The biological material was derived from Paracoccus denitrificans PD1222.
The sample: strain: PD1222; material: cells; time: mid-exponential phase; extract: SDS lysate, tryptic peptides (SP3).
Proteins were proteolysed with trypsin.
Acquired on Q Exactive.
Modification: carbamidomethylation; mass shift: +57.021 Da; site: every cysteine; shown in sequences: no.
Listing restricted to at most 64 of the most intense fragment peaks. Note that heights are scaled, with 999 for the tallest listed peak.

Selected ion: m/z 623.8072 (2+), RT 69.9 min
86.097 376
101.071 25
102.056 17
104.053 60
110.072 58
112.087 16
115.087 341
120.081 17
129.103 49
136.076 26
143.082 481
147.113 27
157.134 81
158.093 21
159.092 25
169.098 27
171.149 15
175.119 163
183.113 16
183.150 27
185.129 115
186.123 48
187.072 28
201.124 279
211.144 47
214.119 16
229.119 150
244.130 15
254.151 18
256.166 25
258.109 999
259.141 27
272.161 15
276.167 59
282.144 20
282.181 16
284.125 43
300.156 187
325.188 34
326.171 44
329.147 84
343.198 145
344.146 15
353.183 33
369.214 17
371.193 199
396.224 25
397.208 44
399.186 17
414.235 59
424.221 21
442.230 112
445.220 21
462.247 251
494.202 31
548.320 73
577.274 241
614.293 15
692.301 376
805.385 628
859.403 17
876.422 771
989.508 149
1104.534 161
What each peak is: 175.119 (y1); 276.167 (y2); 462.247 (y3); 577.274 (y4); 692.301 (y5); 805.385 (y6); 876.422 (y7); 989.508 (y8); 1104.534 (y9); 143.082 (b2); 258.109 (b3); 371.193 (b4); 442.230 (b5); 158.093 (y1-NH3); 259.141 (y2-NH3); 445.220 (y3-NH3); 859.403 (y7-NH3); 353.183 (b4-H2O); 424.221 (b5-H2O); 115.087 (a2); 343.198 (a4); 414.235 (a5); 157.134 (LA-CO internal); 185.129 (LA internal); 187.072 (AD internal); 201.124 (DL-CO internal); 229.119 (DL internal); 300.156 (ADL internal); 344.146 (LDD internal); 86.097 (immonium L/I); 112.087 (immonium R-NH3); 159.092 (immonium W)
Putative peptide: AADLALDDWTR (secure)
Calculated mass: 1245.5990 Da; Precursor mass error: +0.7 ppm; Bonds covered: 9 of 10; Taxon: Paracoccus denitrificans; Precursor neutral mass: 1245.600 Da